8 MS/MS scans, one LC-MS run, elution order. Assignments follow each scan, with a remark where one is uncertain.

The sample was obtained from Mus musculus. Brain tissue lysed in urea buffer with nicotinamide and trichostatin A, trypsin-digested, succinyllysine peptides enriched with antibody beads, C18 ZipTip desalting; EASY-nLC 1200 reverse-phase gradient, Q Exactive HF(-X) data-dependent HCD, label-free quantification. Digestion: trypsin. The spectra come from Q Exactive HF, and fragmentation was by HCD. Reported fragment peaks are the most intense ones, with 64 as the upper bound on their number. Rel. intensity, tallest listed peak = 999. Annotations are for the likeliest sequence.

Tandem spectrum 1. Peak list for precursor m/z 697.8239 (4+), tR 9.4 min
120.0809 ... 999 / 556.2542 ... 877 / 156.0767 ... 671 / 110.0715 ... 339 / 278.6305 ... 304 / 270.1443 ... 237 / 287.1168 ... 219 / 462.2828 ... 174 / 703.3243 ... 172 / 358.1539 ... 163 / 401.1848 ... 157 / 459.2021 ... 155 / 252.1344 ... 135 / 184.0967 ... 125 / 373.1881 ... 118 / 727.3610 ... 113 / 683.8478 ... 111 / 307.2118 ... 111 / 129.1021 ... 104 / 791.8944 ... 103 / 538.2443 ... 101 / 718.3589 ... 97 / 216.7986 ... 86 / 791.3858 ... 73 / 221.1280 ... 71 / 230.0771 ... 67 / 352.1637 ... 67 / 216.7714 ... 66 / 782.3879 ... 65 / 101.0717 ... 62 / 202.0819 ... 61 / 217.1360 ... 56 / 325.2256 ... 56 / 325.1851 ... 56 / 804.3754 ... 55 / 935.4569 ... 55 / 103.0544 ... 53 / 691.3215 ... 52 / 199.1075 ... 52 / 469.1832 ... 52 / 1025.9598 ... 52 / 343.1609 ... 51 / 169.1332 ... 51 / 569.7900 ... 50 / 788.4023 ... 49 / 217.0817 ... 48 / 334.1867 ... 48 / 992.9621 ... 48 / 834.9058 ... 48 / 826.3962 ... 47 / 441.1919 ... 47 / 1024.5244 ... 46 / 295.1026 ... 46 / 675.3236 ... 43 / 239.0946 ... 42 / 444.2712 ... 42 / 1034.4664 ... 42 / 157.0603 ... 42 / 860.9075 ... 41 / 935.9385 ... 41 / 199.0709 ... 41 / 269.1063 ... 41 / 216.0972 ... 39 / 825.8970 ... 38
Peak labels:
156.0767 y1 +H
287.1168 y2 +M
358.1539 y3 +A
459.2021 y4 +T
556.2542 y5 +P
278.6305 y5^2
703.3243 y6 +F
352.1637 y6^2
804.3754 y7 +T
325.2256 b3 +KPV
462.2828 b4 +H
788.4023 b7 +PND
1024.5244 b9 +HV
569.7900 b10^2 +N
683.8478 b11^2 +K[+100.0160]
727.3610 b12^2 +S
791.3858 b13^2 +Q
834.9058 b14^2 +S
935.4569 b16^2 +SN
992.9621 b17^2 +D
269.1063 y2-H2O
441.1919 y4-H2O
538.2443 y5-H2O
343.1609 y6-H2O^2
307.2118 b3-H2O
444.2712 b4-H2O
675.3236 b11-NH3^2
718.3589 b12-H2O^2
782.3879 b13-H2O^2
825.8970 b14-H2O^2
826.3962 b14-NH3^2
1034.4664 b18-H2O^2
199.0709 internal DT-H2O
199.1075 internal PT
202.0819 internal SN
216.0972 internal SQ
217.0817 internal DT
230.0771 internal ND
252.1344 internal PTA-H2O
270.1443 internal PTA
334.1867 internal PVH
401.1848 internal PTAM
101.0717 immonium Q
110.0715 immonium H
120.0809 immonium F
791.8944 b13^2 M+1
Top hit: KPVHPNDHVNK[+100.0160]SQSSNDTFPTAMH, fairly high

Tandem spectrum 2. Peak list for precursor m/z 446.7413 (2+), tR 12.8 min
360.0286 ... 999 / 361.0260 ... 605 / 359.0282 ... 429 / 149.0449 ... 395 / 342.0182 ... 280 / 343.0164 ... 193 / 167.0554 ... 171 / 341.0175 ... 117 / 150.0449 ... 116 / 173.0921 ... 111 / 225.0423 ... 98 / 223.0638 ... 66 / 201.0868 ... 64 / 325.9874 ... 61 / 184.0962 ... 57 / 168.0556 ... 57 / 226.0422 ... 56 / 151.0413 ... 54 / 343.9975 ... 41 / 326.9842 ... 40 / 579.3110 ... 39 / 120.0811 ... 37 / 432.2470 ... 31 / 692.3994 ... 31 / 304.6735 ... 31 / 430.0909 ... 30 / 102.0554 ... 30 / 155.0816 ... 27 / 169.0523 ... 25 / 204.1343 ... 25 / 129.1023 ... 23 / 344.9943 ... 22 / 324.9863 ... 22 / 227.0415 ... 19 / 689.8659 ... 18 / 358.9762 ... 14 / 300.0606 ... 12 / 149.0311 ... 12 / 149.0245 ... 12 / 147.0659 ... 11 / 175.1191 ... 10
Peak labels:
204.1343 y2 +GK
432.2470 y3 +K[+100.0160]
579.3110 y4 +F
692.3994 y5 +L
201.0868 b2 +AE
129.1023 y1-H2O
173.0921 a2
102.0554 immonium E
120.0811 immonium F
Top hit: AELFK[+100.0160]GK, low

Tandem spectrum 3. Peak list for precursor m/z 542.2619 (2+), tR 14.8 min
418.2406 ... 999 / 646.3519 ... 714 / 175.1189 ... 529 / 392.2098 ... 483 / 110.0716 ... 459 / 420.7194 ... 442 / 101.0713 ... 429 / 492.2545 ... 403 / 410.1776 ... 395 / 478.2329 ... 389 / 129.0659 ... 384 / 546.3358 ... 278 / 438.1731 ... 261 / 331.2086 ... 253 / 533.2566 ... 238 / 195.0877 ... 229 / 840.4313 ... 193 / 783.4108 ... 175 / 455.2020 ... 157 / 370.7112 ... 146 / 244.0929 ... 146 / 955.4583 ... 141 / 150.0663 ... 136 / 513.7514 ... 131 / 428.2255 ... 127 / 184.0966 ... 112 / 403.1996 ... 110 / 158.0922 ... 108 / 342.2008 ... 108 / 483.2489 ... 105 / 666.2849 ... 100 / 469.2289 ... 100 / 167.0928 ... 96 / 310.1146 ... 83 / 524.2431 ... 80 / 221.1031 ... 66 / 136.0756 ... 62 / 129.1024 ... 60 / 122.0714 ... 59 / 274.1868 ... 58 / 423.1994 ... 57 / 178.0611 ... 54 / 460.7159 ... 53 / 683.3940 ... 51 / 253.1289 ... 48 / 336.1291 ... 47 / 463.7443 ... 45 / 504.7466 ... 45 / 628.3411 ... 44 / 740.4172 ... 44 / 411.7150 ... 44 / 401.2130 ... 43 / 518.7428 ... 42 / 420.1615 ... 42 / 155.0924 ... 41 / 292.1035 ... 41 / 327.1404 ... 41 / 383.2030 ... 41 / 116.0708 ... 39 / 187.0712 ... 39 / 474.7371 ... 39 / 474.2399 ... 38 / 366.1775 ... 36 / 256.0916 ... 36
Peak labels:
175.1189 y1 +R
274.1868 y2 +V
331.2086 y3 +G
418.2406 y4 +S
646.3519 y5 +K[+100.0160]
783.4108 y6 +H
392.2098 y6^2
840.4313 y7 +G
420.7194 y7^2
955.4583 y8 +D
478.2329 y8^2
513.7514 y9^2 +A
129.0659 b2 +GA
244.0929 b3 +D
438.1731 b5 +GH
666.2849 b6 +K[+100.0160]
455.2020 b9^2 +SGV
158.0922 y1-NH3
401.2130 y4-NH3
628.3411 y5-H2O
383.2030 y6-H2O^2
411.7150 y7-H2O^2
469.2289 y8-H2O^2
504.7466 y9-H2O^2
420.1615 b5-H2O
101.0713 a2
410.1776 a5
533.2566 precursor-H2O^2
167.0928 internal GH-CO
187.0712 internal AD
195.0877 internal GH
310.1146 internal DGH
366.1775 internal HK[+100.0160]
423.1994 internal GHK[+100.0160]
110.0716 immonium H
Top hit: GADGHK[+100.0160]SGVR, fairly high

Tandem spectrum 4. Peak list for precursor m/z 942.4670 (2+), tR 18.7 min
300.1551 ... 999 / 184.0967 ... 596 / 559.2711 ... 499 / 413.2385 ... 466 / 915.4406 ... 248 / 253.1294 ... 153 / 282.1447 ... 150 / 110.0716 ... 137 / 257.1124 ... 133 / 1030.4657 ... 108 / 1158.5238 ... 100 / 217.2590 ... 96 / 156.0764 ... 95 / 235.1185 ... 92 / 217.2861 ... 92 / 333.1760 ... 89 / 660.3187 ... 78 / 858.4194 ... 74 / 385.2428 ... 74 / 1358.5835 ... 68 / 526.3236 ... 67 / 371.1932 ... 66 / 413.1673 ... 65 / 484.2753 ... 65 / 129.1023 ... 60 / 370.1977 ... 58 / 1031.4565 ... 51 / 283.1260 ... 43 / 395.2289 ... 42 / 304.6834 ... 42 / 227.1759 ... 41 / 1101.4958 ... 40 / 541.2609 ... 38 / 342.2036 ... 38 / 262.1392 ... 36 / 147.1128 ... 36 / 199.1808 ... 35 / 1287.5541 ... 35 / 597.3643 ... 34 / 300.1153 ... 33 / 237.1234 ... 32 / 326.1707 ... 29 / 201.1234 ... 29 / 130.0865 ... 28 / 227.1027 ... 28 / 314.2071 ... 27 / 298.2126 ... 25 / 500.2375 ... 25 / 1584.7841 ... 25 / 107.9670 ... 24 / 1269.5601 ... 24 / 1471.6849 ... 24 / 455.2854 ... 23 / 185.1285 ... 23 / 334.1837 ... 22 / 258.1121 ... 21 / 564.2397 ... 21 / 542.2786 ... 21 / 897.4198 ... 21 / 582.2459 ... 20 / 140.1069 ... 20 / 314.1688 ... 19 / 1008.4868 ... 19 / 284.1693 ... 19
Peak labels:
147.1128 y1 +K
262.1392 y2 +D
333.1760 y3 +A
559.2711 y5 +PE
660.3187 y6 +T
858.4194 y8 +PT
915.4406 y9 +G
1030.4657 y10 +N[+0.9840]
1101.4958 y11 +A
1158.5238 y12 +G
1471.6849 y15 +IAE
1584.7841 y16 +I
300.1551 b2 +AK[+100.0160]
413.2385 b3 +I
526.3236 b4 +I
597.3643 b5 +A
129.1023 y1-H2O
130.0865 y1-NH3
541.2609 y5-H2O
1269.5601 y13-H2O
282.1447 b2-H2O
283.1260 b2-NH3
395.2289 b3-H2O
385.2428 a3
185.1285 internal IA
199.1808 internal II-CO
227.1027 internal PE
227.1759 internal II
298.2126 internal IIA
314.1688 internal IAE
314.2071 internal K[+100.0160]I-CO
342.2036 internal K[+100.0160]I
371.1932 internal IAEG
413.1673 internal PEAD
455.2854 internal K[+100.0160]II
Top hit: AK[+100.0160]IIAEGAN[+0.9840]GPTTPEADK, fairly high

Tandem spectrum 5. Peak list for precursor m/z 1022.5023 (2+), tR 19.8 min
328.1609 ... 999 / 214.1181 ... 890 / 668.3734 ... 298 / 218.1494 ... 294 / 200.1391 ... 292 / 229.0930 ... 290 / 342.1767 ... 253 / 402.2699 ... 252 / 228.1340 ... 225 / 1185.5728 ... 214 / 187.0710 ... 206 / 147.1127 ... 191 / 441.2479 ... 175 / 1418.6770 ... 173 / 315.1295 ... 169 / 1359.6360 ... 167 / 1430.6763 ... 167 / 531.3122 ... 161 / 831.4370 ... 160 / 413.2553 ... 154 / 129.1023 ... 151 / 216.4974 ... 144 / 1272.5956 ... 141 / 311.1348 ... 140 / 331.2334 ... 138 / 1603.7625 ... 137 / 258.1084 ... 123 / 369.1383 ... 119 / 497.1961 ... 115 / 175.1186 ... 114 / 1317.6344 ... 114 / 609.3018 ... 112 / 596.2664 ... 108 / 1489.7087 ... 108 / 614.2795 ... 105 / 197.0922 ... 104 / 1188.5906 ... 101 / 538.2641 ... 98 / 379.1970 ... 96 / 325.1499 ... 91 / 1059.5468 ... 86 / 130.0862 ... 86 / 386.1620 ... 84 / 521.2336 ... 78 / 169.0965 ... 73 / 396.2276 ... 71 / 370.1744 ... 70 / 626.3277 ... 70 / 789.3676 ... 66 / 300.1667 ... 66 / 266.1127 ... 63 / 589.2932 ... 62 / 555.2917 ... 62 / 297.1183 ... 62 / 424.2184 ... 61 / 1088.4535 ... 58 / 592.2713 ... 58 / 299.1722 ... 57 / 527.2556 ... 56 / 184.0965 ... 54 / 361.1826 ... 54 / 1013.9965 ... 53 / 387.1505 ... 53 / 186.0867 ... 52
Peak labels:
147.1127 y1 +K
218.1494 y2 +A
331.2334 y3 +L
402.2699 y4 +A
531.3122 y5 +E
668.3734 y6 +H
831.4370 y7 +Y
1059.5468 y8 +K[+100.0160]
1188.5906 y9 +E
1317.6344 y10 +E
1418.6770 y11 +T
1489.7087 y12 +A
1603.7625 y13 +N
214.1181 b2 +VN
328.1609 b3 +N
441.2479 b4 +L
555.2917 b5 +N
626.3277 b6 +A
129.1023 y1-H2O
130.0862 y1-NH3
200.1391 y2-H2O
197.0922 b2-NH3
311.1348 b3-NH3
424.2184 b4-NH3
538.2641 b5-NH3
609.3018 b6-NH3
300.1667 a3
1013.9965 precursor-NH3^2
186.0867 internal NA
228.1340 internal NL
229.0930 internal NN
299.1722 internal LNA
342.1767 internal NNL
Top hit: VNNLNATEEK[+100.0160]YHEALAK, fairly high

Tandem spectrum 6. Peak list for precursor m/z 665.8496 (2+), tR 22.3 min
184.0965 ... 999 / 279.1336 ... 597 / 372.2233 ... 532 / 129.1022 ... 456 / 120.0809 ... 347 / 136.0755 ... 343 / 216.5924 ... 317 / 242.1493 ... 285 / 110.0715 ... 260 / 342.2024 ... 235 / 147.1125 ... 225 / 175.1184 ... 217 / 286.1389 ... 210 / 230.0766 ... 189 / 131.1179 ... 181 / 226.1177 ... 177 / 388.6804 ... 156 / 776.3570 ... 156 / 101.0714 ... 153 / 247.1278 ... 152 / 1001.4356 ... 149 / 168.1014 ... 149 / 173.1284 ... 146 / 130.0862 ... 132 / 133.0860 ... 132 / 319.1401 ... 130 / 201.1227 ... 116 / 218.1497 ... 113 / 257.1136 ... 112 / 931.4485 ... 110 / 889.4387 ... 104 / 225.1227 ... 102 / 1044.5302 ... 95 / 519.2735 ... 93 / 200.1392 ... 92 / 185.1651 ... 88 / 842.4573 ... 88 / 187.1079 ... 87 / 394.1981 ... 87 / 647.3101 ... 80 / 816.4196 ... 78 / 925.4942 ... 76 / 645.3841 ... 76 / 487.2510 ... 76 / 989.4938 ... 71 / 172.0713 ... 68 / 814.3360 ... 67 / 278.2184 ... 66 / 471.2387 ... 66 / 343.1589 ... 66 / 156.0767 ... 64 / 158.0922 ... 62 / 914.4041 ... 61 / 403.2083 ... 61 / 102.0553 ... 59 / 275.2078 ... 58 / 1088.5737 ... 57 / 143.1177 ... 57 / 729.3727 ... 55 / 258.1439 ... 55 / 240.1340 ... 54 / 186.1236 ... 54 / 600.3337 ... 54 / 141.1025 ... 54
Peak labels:
147.1125 y1 +K
372.2233 y3 +PQ
487.2510 y4 +D
600.3337 y5 +I
729.3727 y6 +E
842.4573 y7 +L
989.4938 y8 +M[+15.9949]
342.2024 b2 +IK[+100.0160]
129.1022 y1-H2O
130.0862 y1-NH3
258.1439 y2-NH3
925.4942 y8-CH4SO
471.2387 b7-H2O^2
101.0714 immonium Q
102.0553 immonium E
Top hit: IK[+100.0160]M[+15.9949]LEIDPQK, fairly high

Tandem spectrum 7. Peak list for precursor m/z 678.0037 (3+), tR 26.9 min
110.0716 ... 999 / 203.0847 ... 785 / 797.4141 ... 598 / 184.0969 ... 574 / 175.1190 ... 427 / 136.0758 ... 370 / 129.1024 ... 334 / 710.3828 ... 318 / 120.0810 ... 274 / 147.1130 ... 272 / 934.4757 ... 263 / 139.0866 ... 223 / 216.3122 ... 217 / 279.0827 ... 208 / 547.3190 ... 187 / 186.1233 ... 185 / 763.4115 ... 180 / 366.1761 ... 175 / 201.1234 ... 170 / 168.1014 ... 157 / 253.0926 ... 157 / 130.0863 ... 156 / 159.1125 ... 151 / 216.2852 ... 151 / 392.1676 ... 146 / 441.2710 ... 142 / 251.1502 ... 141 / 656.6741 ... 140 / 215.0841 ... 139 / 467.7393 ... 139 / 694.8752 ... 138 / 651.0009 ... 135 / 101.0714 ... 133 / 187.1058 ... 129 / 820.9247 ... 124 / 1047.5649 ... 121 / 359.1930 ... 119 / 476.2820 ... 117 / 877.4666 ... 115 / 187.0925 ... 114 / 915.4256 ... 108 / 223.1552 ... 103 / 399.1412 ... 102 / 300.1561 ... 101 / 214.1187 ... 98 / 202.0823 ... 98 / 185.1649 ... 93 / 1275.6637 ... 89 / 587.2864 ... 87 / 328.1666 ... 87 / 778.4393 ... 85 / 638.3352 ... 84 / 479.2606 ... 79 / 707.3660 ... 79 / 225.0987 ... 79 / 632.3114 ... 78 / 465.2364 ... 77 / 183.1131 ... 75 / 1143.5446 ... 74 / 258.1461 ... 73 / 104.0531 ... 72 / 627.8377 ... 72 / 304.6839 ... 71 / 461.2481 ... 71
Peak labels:
175.1190 y1 +R
476.2820 y4 +TSI
547.3190 y5 +A
710.3828 y6 +Y
797.4141 y7 +S
934.4757 y8 +H
467.7393 y8^2
1047.5649 y9 +L
1275.6637 y10 +K[+100.0160]
638.3352 y10^2
694.8752 y11^2 +L
763.4115 y12^2 +H
820.9247 y13^2 +D
877.4666 y14^2 +L
279.0827 b2 +MM[+15.9949]
392.1676 b3 +L
215.0841 b2-CH4SO
328.1666 b3-CH4SO
656.6741 precursor-CH4SO^3
183.1131 internal SI-H2O
201.1234 internal SI
223.1552 internal HL-CO
225.0987 internal HS
251.1502 internal HL
253.0926 internal DH
366.1761 internal LDH
479.2606 internal HLK[+100.0160]
104.0531 immonium M
110.0716 immonium H
136.0758 immonium Y
Top hit: MM[+15.9949]LDHLK[+100.0160]LHSYATSIR, low or M[+15.9949]MLDHLK[+100.0160]LHSYATSIR, low

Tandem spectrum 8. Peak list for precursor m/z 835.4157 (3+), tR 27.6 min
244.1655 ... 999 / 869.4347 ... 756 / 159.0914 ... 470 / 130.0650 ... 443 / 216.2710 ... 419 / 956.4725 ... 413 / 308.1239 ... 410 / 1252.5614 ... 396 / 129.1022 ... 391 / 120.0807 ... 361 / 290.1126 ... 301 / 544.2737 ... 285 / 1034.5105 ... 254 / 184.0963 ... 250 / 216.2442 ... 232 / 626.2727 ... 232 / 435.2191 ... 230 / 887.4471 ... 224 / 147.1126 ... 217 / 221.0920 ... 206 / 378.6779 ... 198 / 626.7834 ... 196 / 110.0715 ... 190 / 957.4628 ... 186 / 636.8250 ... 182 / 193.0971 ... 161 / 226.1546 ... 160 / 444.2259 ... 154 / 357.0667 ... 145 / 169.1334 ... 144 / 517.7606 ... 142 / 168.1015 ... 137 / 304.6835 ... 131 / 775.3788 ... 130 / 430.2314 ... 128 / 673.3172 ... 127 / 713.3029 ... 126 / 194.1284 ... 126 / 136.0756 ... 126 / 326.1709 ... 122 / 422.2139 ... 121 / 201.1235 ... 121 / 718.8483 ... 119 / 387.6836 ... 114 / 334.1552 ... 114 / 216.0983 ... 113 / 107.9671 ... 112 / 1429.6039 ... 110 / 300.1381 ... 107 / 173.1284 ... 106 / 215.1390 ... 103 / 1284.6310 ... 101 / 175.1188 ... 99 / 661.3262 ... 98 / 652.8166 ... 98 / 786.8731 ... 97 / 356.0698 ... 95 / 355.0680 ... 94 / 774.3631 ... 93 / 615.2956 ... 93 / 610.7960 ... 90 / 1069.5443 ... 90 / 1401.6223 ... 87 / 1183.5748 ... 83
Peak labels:
147.1126 y1 +K
244.1655 y2 +P
430.2314 y4 +GE
544.2737 y6 +GG
869.4347 y8 +PK[+100.0160]
435.2191 y8^2
956.4725 y9 +S
1069.5443 y10 +L
1183.5748 y11 +N
1284.6310 y12 +T
422.2139 b5
673.3172 b7 +NH
774.3631 b8 +T
387.6836 b8^2
887.4471 b9 +I
444.2259 b9^2
1034.5105 b10 +F
517.7606 b10^2
610.7960 b11^2 +W
661.3262 b12^2 +T
129.1022 y1-H2O
226.1546 y2-H2O
378.6779 b8-H2O^2
652.8166 b12-NH3^2
173.1284 internal LS-CO
201.1235 internal LS
215.1390 internal TI
216.0983 internal TN
326.1709 internal PK[+100.0160]
334.1552 internal FW
626.2727 internal PK[+100.0160]GGGE
110.0715 immonium H
120.0807 immonium F
159.0914 immonium W
Top hit: GGGHINHTIFWTNLSPK[+100.0160]GGGEPK, fairly high